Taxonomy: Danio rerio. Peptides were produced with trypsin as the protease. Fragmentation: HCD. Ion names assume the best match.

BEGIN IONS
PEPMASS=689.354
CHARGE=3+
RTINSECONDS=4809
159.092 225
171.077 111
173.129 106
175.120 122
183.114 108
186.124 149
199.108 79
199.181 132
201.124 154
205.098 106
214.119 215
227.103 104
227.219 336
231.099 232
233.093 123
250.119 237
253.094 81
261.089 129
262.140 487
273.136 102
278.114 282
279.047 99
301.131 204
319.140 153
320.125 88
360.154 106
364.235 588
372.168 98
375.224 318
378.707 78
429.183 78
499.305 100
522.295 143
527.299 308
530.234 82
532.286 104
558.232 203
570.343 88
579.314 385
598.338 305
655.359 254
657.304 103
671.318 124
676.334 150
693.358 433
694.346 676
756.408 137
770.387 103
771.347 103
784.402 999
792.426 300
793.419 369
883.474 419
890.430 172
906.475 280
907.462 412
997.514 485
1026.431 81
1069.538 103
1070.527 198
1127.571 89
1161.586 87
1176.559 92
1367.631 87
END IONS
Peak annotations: no ion series assigned
Best hit: no peptide assigned